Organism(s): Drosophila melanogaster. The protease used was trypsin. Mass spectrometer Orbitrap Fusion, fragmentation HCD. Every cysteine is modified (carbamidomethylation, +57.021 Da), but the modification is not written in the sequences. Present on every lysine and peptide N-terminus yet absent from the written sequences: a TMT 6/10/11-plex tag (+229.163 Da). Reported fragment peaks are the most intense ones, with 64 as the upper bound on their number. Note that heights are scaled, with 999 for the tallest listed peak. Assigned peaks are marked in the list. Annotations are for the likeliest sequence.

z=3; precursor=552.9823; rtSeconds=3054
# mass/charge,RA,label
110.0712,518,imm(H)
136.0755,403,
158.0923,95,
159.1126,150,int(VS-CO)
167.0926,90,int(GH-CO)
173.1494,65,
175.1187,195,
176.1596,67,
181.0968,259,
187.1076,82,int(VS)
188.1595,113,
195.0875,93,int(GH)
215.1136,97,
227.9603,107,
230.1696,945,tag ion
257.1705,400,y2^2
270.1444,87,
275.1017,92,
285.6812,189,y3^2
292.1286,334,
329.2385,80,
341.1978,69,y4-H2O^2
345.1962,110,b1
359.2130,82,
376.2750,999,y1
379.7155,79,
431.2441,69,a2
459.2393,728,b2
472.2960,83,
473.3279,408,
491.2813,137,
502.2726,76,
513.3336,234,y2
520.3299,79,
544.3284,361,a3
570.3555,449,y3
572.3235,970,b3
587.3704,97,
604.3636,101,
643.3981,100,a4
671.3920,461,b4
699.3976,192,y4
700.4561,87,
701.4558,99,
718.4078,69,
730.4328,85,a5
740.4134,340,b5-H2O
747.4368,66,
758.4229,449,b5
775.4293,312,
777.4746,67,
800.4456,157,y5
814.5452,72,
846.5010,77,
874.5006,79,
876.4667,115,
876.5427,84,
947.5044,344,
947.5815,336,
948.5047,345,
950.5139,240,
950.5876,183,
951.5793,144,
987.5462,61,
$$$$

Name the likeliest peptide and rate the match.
{"DNLVSVTEGHK": "99%"}

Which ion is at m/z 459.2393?
m/z 459.2393 is b2: the first 2 residues (DN), charge 1+.

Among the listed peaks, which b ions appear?
b1, b2, b3, b4 and b5.